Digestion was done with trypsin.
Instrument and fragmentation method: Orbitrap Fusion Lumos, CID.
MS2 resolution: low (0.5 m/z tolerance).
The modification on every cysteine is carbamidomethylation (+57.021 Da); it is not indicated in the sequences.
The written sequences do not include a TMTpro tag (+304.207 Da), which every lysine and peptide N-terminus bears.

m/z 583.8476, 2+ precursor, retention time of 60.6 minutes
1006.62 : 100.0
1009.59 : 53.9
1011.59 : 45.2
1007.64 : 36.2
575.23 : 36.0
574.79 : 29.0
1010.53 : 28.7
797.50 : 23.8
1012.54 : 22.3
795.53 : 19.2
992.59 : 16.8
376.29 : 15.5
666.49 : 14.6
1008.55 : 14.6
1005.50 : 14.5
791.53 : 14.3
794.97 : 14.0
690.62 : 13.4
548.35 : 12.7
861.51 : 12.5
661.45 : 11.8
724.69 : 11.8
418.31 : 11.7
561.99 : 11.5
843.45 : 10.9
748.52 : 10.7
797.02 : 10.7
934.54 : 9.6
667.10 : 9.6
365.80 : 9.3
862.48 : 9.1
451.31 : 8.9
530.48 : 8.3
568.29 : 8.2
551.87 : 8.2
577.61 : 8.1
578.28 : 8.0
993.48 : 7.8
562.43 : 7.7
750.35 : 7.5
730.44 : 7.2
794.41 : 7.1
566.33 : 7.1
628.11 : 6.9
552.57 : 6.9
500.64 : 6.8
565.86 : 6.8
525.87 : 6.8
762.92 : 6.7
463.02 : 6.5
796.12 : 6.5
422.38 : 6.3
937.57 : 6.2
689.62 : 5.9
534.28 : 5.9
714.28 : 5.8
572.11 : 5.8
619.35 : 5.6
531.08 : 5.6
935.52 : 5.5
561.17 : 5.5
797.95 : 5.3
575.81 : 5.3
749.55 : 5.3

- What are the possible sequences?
  ATAISLMR (confidence 99%)

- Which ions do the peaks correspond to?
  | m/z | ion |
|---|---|
| 619.35 | y5+ |
| 791.53 | y7+ |
| 376.29 | b1+ |
| 548.35 | b3+ |
| 661.45 | b4+ |
| 748.52 | b5+ |
| 861.51 | b6+ |
| 992.59 | b7+ |
| 730.44 | b5-H2O+ |
| 843.45 | b6-H2O+ |
| 575.23 | precursor-H2O++ |
| 749.55 | b5+ iso1 |
| 993.48 | b7+ iso1 |

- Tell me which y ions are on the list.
  y5 and y7.

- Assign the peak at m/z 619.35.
  The annotation at m/z 619.35 is y5+, which stands for the last 5 residues (ISLMR), charge 1+.

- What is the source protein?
  Transcription elongation factor SPT5 (SUPT5H, O00267), residues 191 to 198.

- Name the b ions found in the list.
  b1, b3, b4, b5, b6 and b7.